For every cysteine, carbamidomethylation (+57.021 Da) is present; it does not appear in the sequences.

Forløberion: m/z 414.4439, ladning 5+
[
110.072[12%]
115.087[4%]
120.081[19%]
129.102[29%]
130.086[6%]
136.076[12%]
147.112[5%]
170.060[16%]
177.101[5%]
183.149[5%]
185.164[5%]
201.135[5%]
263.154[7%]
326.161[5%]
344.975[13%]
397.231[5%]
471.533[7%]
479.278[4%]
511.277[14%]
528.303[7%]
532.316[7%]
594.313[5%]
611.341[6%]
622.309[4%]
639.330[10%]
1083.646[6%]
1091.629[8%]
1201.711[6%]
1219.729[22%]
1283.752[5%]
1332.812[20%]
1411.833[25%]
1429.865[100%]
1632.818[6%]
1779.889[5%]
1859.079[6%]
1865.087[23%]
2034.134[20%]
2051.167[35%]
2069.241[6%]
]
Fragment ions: 120.081 is Imm-F; 129.102 is y1-H2O; 130.086 is y1-NH3; 147.112 is y1; 326.161 is b2-NH3; 511.277 is b4; 611.341 is a5; 622.309 is b5-NH3; 639.330 is b5; 1201.711 is y10-H2O; 1219.729 is y10; 1332.812 is y11; 1429.865 is y12; 1865.087 is y16-NH3
Match: WRPAQPLKNRQIKASFK
Conf.: 90%
Modified residues: none
Elemental formula: C95H154N30O22
Theoretical neutral mass: 2067.1854 Da
Mass error: -1.1 ppm
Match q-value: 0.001
Protein's organism: Homo sapiens
Residues the ladder does not order: W1-A4, K8-F16

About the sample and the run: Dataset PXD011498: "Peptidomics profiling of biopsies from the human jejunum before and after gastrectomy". organism=Homo sapiens. Sample conditions: material: jejunum biopsy tissue; extract: peptides, guanidine HCl homogenate, acetonitrile precipitation, HLB solid phase extraction, reduced and alkylated. Proteolytic digestion was not part of the sample preparation. MS/MS acquired on Q Exactive.